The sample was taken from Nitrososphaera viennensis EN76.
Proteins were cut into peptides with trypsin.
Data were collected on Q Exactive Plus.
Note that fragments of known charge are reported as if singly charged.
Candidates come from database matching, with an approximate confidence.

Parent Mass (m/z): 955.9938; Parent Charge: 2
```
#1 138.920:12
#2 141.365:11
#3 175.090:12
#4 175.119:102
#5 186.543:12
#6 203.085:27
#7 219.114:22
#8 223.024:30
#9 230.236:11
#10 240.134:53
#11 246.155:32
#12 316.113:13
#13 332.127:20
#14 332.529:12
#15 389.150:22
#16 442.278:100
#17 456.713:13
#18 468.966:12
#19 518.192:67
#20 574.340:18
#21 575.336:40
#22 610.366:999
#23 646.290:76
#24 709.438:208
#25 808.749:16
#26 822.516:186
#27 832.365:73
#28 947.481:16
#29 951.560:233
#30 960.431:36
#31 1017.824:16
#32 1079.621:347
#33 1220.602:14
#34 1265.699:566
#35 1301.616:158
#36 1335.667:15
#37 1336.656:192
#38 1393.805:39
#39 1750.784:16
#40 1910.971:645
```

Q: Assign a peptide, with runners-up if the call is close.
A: MAEGEKWQELVPAPVAR (firm, 99%)

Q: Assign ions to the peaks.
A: {"a2": 175.090, "y1": 175.119, "b2": 203.085, "y2": 246.155, "int. EGE": 316.113, "b3": 332.127, "b4": 389.150, "y4": 442.278, "b5": 518.192, "y6": 610.366, "b6": 646.290, "y7": 709.438, "y8": 822.516, "b7": 832.365, "precursor-NH3²⁺": 947.481, "y9": 951.560, "b8": 960.431, "y10": 1079.621, "y11": 1265.699, "b11": 1301.616, "y12": 1393.805, "precursor": 1910.971}

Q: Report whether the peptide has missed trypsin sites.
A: 1, C-terminal to K6.

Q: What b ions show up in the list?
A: b2, b3, b4, b5, b6, b7, b8 and b11.